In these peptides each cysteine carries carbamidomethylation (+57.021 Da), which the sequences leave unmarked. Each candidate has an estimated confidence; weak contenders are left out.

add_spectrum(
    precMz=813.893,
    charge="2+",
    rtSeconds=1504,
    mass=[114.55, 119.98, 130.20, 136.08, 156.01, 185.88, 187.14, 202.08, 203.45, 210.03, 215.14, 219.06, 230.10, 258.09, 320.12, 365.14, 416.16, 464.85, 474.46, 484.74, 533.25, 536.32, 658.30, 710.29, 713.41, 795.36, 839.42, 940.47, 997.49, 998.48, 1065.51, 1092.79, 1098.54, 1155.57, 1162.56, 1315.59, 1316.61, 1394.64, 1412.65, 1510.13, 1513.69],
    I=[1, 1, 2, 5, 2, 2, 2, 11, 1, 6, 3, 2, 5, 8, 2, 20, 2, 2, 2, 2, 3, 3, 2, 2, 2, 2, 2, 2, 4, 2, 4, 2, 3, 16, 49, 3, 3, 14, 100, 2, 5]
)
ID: LTPCGTGTSTDVVYR
ID confidence: very high
Lower-ranked matches: n/a
Modifications: only the fixed ones
Theoretical neutral mass: 1625.7719 Da
Matched intensity: 58%
Backbone bonds with an ion: 9 of 14
Observed mass: 1625.771 Da
Residues the ladder does not order: S9-D11, V12-R15
Fragment assignments:
mz,ion
1412.65,y(13)
1155.57,y(11)
1394.64,y(13)-H2O
258.09,internal-PC
136.08,Y immonium
1513.69,y(14)
230.10,internal-PC-CO
997.49,y(9)
215.14,b(2)
1315.59,y(12)
1098.54,y(10)
536.32,y(4)
658.30,y(12) 2+
839.42,y(7)
940.47,y(8)
187.14,a(2)
416.16,internal-TPCG

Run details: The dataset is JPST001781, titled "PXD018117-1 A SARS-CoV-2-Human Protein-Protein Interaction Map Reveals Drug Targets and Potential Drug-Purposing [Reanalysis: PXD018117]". Digestion was done with trypsin. Data acquired on Q Exactive Plus.